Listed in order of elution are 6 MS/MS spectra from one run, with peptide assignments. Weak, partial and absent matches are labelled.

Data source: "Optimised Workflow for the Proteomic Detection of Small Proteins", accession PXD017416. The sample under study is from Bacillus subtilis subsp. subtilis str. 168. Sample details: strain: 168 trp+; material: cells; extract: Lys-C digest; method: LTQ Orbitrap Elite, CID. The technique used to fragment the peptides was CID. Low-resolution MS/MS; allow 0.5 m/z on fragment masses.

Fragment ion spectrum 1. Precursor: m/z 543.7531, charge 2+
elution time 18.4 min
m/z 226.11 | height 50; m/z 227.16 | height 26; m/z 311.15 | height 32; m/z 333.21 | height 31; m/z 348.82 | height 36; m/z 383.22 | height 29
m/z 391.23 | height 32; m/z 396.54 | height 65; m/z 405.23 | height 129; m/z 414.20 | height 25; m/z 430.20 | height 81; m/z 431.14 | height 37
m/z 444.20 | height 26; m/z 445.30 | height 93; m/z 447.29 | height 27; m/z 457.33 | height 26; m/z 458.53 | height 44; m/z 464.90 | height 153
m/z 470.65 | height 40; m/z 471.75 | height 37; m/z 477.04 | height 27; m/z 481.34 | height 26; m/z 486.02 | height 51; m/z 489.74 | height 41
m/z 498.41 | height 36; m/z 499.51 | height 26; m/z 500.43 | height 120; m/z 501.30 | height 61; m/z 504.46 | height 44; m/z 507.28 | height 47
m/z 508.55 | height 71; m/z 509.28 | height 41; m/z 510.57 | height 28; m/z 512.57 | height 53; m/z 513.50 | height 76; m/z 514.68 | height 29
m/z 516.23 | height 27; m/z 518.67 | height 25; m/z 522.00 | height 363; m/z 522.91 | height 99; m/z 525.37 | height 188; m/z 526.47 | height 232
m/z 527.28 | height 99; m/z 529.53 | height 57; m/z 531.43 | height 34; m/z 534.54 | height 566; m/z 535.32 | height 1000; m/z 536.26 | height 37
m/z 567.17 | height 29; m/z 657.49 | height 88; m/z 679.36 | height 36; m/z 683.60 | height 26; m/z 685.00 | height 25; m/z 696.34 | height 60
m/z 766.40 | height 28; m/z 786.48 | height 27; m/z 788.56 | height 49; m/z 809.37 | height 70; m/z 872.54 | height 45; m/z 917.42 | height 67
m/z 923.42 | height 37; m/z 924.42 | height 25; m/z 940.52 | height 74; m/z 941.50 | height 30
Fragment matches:
y3 391.23
b6++ 405.23
b3 430.20
y7++ 464.90
prec-H2O++ 534.54
y5 657.49
b5-NH3 679.36
b5 696.34
b6 809.37
b7-NH3 923.42
b7-NH3 13C 924.42
b7 940.52
b7 13C 941.50
Likeliest peptide: (carb)-DRDHELMK [very weak]

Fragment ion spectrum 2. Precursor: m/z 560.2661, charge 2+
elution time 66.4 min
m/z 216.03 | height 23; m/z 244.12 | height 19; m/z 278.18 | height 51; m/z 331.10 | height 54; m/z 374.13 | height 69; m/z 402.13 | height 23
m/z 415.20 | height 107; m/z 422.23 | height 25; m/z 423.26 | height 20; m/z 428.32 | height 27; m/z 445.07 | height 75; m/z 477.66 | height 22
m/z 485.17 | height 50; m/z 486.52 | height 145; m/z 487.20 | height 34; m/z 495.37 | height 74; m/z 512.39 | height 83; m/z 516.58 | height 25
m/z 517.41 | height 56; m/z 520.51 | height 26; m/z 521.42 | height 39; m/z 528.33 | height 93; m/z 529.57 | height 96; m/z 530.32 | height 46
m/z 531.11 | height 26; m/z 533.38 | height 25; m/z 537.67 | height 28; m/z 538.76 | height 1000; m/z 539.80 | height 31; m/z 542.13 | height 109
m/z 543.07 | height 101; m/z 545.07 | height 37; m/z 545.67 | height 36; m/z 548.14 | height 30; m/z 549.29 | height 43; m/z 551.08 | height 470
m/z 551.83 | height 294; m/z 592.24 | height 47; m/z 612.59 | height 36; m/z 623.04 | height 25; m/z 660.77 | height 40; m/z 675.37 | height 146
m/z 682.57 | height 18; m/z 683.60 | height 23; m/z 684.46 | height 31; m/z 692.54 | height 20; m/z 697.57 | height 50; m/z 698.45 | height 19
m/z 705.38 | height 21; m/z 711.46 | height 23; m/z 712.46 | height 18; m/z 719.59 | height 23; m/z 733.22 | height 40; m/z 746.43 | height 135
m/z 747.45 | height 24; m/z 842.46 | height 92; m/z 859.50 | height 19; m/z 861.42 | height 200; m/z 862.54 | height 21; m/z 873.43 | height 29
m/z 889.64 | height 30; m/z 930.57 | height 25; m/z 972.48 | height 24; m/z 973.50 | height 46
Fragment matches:
y2 278.18
b3 374.13
y3 415.20
y4 528.33
prec-H2O++ 551.08
b5 592.24
y5 675.37
b6 705.38
y6 746.43
y6 13C 747.45
b7 842.46
y7 861.42
y7 13C 862.54
y8-NH3 972.48
b8 973.50
Likeliest peptide: (carb)-SQDAFLHMK [strong]
Elemental formula: C48H74N14O15S; Bonds covered: 7 of 8

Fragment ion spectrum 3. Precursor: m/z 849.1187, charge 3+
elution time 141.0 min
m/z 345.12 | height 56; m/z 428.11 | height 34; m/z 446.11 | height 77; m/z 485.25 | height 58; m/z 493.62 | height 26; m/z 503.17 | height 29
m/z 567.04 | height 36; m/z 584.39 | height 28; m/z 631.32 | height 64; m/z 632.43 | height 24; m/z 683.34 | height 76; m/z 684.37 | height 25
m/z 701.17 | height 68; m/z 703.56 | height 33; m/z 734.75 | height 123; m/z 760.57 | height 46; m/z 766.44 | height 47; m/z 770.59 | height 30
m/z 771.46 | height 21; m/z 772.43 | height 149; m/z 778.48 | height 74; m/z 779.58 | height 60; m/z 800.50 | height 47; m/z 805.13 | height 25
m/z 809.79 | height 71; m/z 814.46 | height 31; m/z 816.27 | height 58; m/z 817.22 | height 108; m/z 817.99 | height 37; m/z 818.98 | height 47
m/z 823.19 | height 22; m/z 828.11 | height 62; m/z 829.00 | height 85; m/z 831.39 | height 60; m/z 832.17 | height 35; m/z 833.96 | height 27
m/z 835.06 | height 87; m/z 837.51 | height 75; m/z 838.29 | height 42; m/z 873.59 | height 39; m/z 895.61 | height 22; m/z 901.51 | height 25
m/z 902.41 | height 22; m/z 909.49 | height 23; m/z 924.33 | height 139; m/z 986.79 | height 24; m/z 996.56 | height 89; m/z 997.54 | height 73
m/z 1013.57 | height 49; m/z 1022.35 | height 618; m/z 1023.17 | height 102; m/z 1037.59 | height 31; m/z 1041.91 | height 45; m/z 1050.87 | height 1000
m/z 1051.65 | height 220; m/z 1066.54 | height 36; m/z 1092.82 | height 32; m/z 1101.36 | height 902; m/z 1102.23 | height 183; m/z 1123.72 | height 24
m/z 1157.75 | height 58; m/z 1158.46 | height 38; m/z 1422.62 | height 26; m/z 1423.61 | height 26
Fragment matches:
b3 345.12
b4-H2O 428.11
b4 446.11
y11++ 703.56
y19+++ 734.75
y12++ 760.57
y13++ 817.22
y14++ 873.59
y15++ 924.33
y17++ or b18++ 1022.35
y18++ 1050.87
y19++ 1101.36
y20++ 1157.75
Likeliest peptide: (carb)-GMLTGPVTILNWSFPRNDISRK [strong]
Elemental formula: C113H181N33O32S; Bonds covered: 8 of 21

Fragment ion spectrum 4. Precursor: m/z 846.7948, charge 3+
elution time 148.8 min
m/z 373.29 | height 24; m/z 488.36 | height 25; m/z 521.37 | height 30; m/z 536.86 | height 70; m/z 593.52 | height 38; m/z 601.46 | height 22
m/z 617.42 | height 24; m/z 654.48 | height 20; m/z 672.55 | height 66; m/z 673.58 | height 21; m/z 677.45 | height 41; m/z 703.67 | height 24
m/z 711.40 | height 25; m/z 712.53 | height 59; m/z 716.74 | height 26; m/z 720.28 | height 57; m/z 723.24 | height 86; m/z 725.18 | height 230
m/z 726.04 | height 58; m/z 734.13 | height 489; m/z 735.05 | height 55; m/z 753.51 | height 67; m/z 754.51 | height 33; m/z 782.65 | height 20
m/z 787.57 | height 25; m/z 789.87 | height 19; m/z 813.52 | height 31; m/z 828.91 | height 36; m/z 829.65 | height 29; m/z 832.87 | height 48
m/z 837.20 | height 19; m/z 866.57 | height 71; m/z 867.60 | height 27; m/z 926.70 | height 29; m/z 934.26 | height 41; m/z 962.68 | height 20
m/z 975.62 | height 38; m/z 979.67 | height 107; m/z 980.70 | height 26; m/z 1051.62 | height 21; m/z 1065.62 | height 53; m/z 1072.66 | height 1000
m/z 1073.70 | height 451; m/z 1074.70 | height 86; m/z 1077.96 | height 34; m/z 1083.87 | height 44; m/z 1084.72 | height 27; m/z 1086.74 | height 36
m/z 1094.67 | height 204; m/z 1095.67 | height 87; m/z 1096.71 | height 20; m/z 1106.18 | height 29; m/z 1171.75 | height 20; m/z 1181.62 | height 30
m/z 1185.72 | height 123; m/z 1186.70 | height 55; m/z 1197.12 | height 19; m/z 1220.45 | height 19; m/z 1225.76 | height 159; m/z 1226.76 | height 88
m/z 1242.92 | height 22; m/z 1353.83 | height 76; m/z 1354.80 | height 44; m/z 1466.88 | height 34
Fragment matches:
y3 373.29
y9++ 488.36
y10++ 536.86
y11++ 593.52
y6 672.55
y6 13C 673.58
b11++ 677.45
y13++ 723.24
b12-H2O++ 725.18
b12++ 734.13
b6 753.51
b6 13C 754.51
y7 787.57
b7 866.57
y9 975.62
b8 979.67
b8 13C 980.70
y10 1072.66
y10 13C 1073.70
b19++ 1083.87
b9 1094.67
b9 13C 1095.67
y11 1185.72
y11 13C 1186.70
b10 1225.76
b10 13C 1226.76
b11 1353.83
b11 13C 1354.80
b12 1466.88
Likeliest peptide: (carb)-ERPDLVLLDMKIPGMDGIEILK [moderate]

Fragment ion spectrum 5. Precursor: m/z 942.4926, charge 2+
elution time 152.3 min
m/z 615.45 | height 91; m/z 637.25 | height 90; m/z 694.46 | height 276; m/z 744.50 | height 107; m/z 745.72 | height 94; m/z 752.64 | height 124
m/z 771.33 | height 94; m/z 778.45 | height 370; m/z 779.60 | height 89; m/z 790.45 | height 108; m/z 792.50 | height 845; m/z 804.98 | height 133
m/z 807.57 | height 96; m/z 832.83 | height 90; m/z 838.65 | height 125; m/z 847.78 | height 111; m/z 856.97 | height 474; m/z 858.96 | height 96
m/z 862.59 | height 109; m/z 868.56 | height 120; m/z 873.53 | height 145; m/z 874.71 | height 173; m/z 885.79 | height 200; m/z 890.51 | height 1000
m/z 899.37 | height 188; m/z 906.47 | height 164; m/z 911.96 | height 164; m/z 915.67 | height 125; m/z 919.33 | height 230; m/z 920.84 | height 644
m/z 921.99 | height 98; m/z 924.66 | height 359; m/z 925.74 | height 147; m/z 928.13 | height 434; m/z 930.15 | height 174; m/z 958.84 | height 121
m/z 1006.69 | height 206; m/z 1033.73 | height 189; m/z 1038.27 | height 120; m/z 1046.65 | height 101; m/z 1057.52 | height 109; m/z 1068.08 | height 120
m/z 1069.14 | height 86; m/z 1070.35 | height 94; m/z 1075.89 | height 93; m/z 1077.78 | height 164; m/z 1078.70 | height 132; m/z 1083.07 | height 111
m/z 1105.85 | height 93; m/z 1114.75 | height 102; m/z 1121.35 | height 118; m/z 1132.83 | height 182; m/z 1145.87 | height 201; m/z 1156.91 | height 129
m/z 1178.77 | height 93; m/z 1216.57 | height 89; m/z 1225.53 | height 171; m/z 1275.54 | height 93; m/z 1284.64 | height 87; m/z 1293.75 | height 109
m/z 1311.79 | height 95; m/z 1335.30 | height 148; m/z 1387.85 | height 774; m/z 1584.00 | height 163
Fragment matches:
b7 752.64
y15++ 792.50
y7 807.57
y16++ 856.97
y8 920.84
y8 13C 921.99
y9 1033.73
b10 1077.78
b10 13C 1078.70
y10-H2O 1114.75
y10 1132.83
y13 1387.85
y15 1584.00
Likeliest peptide: (carb)-QEPVPSAVILDMLETAK [weak]

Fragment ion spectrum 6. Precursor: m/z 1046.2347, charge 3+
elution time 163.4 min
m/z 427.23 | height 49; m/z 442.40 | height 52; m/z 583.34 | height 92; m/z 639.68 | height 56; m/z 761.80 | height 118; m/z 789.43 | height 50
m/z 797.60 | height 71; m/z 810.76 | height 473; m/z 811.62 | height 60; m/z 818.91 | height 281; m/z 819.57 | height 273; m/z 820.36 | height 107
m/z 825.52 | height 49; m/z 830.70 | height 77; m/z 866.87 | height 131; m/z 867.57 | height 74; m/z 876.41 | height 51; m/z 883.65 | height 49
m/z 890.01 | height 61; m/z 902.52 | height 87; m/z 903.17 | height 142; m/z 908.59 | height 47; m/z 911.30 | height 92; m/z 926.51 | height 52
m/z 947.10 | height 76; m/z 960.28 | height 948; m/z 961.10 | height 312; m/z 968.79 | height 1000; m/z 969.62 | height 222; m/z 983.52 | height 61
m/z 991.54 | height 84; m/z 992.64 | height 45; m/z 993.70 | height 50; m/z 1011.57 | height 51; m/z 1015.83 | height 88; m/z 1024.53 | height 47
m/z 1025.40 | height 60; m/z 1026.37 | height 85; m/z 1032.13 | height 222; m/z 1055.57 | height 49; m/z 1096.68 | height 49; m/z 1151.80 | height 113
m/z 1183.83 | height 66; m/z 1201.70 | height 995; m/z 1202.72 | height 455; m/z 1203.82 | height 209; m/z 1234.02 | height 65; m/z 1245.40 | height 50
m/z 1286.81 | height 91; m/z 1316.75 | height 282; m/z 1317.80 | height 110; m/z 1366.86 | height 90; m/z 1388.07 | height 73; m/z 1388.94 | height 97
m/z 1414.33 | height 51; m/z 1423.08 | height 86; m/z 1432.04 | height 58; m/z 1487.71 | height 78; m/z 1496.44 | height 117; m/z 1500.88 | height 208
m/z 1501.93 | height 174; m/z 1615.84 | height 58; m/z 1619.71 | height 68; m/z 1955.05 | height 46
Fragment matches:
b7++ 442.40
b13++ 761.80
b14++ 818.91
y7 819.57
b7 883.65
b16++ 911.30
a8 926.51
b17++ 968.79
y9 991.54
y9 13C 992.64
y11-H2O 1183.83
y11 1201.70
y11 13C 1202.72
y12 1316.75
y12 13C 1317.80
y14 1500.88
y14 13C 1501.93
y15 1615.84
y18 1955.05
Likeliest peptide: (carb)-RIRDIADAVELLIDLADPIGDSLETIEK [very weak]